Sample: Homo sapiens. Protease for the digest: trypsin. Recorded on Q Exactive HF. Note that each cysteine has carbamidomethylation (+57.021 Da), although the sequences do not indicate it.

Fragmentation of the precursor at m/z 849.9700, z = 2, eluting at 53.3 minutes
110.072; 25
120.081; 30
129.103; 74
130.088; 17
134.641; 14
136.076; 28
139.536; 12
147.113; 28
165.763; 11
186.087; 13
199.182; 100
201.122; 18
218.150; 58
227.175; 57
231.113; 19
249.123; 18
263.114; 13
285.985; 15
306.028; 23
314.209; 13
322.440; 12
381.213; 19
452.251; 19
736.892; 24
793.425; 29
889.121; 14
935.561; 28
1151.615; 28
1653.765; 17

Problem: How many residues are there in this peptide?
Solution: Its length is 15 residues.

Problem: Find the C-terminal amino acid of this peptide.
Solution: Residue: lysine (K).

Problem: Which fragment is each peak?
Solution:
m/z 147.113: y(1) +K
m/z 218.150: y(2) +A
m/z 381.213: y(3) +Y
m/z 452.251: y(4) +A
m/z 935.561: y(8)
m/z 1151.615: y(10) +TD
m/z 736.892: y(13)++ +SSF
m/z 793.425: y(14)++ +L
m/z 227.175: b(2) +IL
m/z 314.209: b(3) +S
m/z 129.103: y(1)-H2O
m/z 130.088: y(1)-NH3
m/z 201.122: y(2)-NH3
m/z 199.182: a(2)
m/z 231.113: internal FT-H2O
m/z 249.123: internal FT
m/z 120.081: imm F
m/z 136.076: imm Y

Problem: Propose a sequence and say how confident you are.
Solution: ILSSFTDKELLAYAK (prob. 0.99)

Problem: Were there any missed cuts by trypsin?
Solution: The sequence shows 1: after K8.

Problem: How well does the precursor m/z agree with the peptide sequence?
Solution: The calculated m/z is 849.9693, so the error is +0.9 ppm.

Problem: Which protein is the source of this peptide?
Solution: ATP-dependent translocase ABCB1 (ABCB1, P08183), residues 235 to 249.

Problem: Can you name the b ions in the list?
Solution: b2 and b3.